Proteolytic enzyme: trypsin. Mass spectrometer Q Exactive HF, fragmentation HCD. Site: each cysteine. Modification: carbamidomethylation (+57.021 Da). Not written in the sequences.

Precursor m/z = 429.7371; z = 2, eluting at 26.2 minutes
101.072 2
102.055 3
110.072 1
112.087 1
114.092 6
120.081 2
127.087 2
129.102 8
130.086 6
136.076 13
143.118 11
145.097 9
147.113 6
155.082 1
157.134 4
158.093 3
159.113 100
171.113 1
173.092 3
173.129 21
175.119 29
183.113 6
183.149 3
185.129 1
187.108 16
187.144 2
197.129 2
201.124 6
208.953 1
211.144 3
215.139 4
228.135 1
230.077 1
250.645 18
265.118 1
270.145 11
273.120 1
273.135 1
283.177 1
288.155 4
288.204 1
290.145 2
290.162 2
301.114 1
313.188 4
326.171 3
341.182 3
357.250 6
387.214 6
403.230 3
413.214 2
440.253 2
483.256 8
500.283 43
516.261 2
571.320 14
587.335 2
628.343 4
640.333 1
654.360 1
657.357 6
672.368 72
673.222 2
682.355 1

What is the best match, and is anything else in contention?
SVTAPLDR (confident, 99%)

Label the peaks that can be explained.
imm R-NH3	112.09
internal TA-CO	145.10
internal TA-H2O	155.08
y1-NH3	158.09
a2	159.11
internal TA	173.09
internal VT-CO	173.13
y1	175.12
internal VT-H2O	183.11
internal PL-CO	183.15
b2	187.11
internal VT	201.12
internal PL	211.14
y4++	250.65
b3-H2O	270.15
y2-NH3	273.12
b3	288.16
y2	290.15
internal PLD	326.17
b4-H2O	341.18
y3	403.23
y4-NH3	483.26
y4	500.28
y5	571.32
y6-H2O	654.36
y6	672.37

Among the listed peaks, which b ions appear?
b2 and b3.

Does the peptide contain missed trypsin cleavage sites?
None were missed.

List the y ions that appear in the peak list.
y1, y2, y3, y4, y5 and y6.